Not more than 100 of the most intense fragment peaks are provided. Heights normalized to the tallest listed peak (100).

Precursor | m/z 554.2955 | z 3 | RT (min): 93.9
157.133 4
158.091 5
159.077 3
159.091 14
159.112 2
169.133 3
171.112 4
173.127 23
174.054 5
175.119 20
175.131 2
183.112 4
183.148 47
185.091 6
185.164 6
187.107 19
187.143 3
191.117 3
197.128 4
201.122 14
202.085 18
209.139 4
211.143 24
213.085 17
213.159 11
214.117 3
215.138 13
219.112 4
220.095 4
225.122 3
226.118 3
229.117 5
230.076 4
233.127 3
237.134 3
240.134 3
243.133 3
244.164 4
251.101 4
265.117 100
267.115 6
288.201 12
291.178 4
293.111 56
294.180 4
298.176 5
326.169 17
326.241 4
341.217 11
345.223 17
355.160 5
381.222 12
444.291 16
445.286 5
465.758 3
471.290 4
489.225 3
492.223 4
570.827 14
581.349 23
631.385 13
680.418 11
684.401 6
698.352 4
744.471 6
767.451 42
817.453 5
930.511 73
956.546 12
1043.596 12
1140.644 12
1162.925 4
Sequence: YELDPIYSVHVGLR 99%
Chemical formula: C77H117N19O22 | Intensity explained: 71% | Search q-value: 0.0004
Interpreted peaks:
  158.091 y1-NH3
  159.112 int(SV-CO)
  171.112 int(GL)
  175.119 y1
  183.148 int(PI-CO)
  185.091 int(DP-CO)
  187.107 int(SV)
  201.122 int(LD-CO)
  209.139 int(VH-CO)
  211.143 int(PI)
  213.085 int(DP)
  215.138 int(EL-CO)
  225.122 int(EL-H2O)
  229.117 int(LD)
  237.134 int(VH)
  243.133 int(EL)
  251.101 int(YS)
  265.117 a2
  288.201 y2
  291.178 y5²⁺
  293.111 b2
  326.169 int(LDP)
  345.223 y3
  444.291 y4
  465.758 y8²⁺
  570.827 y10²⁺
  581.349 y5
  680.418 y6
  767.451 y7
  930.511 y8
  1043.596 y9
  1140.644 y10

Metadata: Digestion enzyme: trypsin. Acquisition instrument: Q Exactive.